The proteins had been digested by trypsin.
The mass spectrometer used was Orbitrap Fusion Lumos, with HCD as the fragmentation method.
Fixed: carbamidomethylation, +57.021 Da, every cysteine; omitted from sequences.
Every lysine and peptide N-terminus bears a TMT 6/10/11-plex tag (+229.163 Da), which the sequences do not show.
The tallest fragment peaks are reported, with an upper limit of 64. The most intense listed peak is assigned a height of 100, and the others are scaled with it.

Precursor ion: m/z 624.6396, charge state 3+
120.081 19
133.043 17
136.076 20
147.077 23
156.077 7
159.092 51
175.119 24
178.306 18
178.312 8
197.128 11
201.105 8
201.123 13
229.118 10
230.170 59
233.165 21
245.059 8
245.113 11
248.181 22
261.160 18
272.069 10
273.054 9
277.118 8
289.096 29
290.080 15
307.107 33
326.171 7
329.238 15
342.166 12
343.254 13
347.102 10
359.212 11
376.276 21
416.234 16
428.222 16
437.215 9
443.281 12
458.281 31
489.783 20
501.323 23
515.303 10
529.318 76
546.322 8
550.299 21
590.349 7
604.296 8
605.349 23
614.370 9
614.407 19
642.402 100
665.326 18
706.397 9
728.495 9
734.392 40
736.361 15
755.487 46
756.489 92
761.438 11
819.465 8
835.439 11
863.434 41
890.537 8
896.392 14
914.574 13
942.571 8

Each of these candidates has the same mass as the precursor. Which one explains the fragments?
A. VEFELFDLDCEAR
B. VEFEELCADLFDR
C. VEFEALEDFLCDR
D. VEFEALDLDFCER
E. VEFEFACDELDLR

(B)
Counting the matched b and y ions gives 5 for A, 11 for B, 5 for C, 5 for D and 5 for E.

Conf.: 0.99
Ions assigned: y1+ = 175.119; y3+ = 437.215; y4+ = 550.299; y5+ = 665.326; y6+ = 736.361; y7+ = 896.392; b1+ = 329.238; b2+ = 458.281; b3+ = 605.349; b4+ = 734.392; b5+ = 863.434; a4+ = 706.397; a5+ = 835.439; internal CAD = 347.102; Imm-F = 120.081; Imm-C(cam) = 133.043; whole tag = 230.170